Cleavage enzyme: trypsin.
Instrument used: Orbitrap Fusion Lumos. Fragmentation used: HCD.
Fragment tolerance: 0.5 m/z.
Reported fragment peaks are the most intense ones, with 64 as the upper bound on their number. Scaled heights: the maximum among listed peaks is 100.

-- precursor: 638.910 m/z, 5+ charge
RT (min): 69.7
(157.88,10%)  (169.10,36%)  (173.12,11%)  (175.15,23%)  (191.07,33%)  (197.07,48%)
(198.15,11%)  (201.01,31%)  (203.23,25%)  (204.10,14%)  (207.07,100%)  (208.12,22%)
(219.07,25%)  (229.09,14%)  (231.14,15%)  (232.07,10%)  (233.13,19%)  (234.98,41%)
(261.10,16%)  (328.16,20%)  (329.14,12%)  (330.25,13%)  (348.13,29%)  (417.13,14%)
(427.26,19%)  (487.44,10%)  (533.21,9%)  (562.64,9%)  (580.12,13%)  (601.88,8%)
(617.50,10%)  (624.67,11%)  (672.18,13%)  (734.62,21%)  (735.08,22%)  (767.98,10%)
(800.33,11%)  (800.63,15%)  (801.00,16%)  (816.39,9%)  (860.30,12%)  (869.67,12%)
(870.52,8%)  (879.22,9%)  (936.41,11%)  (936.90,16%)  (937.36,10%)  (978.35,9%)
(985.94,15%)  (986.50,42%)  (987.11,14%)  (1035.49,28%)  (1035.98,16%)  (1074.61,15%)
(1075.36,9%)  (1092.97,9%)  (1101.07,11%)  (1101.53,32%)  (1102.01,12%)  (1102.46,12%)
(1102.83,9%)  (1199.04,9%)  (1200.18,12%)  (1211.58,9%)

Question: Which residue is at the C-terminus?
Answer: R (arginine).

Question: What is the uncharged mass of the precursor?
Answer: In daltons, 3189.514, from (m/z − 1.00728) × 5.

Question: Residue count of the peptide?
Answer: The peptide is 28 residues long.

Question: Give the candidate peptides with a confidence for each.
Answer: SFISMEVPVMVVNGKDDMHDVEDELAKR
Probability: 0.99

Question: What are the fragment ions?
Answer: y1 (175.15) | a2 (207.07) | b2 (234.98) | b3 (348.13) | b4-H2O (417.13) | y4 (487.44) | y19+++ (734.62) | b15-H2O++ (801.00) | y7 (860.30) | y15++ (879.22) | y16++ (936.90) | y17++ (985.94) | y18++ (1035.98) | y9 (1074.61) | y19++ (1101.07) | y21++ (1199.04) | y10 (1211.58)